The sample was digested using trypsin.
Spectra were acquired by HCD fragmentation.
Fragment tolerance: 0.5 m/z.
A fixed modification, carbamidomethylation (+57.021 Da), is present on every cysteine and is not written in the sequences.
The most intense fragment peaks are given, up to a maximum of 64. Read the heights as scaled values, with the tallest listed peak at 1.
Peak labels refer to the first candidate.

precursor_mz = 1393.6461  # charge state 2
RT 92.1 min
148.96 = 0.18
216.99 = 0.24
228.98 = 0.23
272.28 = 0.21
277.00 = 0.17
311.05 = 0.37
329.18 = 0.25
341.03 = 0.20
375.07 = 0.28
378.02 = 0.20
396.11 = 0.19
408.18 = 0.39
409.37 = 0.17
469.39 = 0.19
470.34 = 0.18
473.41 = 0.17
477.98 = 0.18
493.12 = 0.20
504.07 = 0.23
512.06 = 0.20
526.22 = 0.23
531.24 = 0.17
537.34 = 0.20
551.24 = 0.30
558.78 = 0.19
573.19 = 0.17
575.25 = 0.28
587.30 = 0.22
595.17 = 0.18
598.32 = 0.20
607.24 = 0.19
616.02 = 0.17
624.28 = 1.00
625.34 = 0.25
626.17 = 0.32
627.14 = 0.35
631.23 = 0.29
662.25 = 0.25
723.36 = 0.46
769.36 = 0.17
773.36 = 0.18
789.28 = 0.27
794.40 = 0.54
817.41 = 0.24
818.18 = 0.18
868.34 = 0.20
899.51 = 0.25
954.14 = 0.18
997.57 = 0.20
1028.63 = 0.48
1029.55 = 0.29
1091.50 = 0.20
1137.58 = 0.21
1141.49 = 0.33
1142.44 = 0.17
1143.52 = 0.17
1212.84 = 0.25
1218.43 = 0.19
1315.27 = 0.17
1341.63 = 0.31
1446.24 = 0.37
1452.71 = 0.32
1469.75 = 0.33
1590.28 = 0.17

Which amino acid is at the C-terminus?
The residue is lysine (K).

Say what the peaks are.
m/z 624.28: y5
m/z 794.40: y7
m/z 1028.63: y9
m/z 723.36: y6
m/z 408.18: y3
m/z 1141.49: y10
m/z 1469.75: y13
m/z 1452.71: y13-NH3
m/z 1341.63: y12
m/z 1029.55: y9 isotope
m/z 575.25: b6
m/z 375.07: b4
m/z 789.28: b8
m/z 625.34: y5 isotope
m/z 662.25: a7
m/z 504.07: b5
m/z 537.34: y4
m/z 607.24: y5-NH3
m/z 1218.43: b12
m/z 1143.52: b11-H2O
m/z 1142.44: y10 isotope

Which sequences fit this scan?
GGLM[+15.9949]EADVNEEGVQEALSFAVSEFNK (very strong, 99%)

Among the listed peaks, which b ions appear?
b4, b5, b6, b8 and b12.

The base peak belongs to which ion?
The peak at m/z 624.28 is y5: the last 5 residues (SEFNK), charge 1+.

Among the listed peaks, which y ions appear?
y3, y4, y5, y6, y7, y9, y10, y12 and y13.

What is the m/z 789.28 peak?
Peak m/z 789.28 -> b8: the first 8 residues (GGLMEADV), charge 1+.